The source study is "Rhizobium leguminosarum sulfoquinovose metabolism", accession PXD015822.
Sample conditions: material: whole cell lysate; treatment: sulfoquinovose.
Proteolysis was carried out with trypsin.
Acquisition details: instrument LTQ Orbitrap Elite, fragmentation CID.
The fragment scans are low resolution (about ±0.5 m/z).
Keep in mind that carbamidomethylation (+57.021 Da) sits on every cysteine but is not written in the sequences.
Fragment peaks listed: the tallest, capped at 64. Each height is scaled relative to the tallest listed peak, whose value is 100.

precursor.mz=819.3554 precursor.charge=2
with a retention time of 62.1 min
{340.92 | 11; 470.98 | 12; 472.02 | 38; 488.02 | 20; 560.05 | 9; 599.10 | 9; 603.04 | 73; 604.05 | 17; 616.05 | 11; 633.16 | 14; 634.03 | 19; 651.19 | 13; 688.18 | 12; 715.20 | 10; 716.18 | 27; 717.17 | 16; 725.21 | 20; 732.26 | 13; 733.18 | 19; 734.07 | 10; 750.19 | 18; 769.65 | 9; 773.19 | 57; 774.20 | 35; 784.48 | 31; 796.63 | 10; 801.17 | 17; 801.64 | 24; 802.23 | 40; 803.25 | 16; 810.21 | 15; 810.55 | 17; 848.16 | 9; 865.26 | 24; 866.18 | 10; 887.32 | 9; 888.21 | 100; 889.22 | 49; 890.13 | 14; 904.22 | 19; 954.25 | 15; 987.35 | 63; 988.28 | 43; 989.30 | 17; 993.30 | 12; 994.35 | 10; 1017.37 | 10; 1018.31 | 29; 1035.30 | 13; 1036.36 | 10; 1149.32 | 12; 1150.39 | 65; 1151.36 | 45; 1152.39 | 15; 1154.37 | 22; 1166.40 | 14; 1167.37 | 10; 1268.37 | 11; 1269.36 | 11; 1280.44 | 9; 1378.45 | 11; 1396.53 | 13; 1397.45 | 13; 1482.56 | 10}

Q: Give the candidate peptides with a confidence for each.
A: TSGNQYVDGLMMNAH [secure]

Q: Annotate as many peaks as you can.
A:
y3: 340.92
y4: 472.02
y5: 603.04
y6: 716.18
y7: 773.19
y8: 888.21
y9: 987.35
y10: 1150.39
y13++: 725.21
b5: 488.02
b6: 651.19
b7: 750.19
b8: 865.26
b10: 1035.30
b11: 1166.40
b14: 1482.56
b5-NH3: 470.98
b6-H2O: 633.16
b6-NH3: 634.03
b7-H2O: 732.26
b7-NH3: 733.18
b8-NH3: 848.16
b9-H2O: 904.22
b10-H2O: 1017.37
b10-NH3: 1018.31
b11-NH3: 1149.32
b12-NH3: 1280.44
p-H2O++: 810.21
y5 isotope: 604.05
y6 isotope: 717.17
b7-NH3 isotope: 734.07
y7 isotope: 774.20
b8 isotope: 866.18
y8 isotope: 889.22
y9 isotope: 988.28
b10 isotope: 1036.36
y10 isotope: 1151.36
b11 isotope: 1167.37

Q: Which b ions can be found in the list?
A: b5, b6, b7, b8, b10, b11 and b14.

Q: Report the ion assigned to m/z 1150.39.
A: The ion at m/z 1150.39 is y10, corresponding to the last 10 residues (YVDGLMMNAH), charge 1+.

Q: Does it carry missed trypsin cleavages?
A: Count: 0.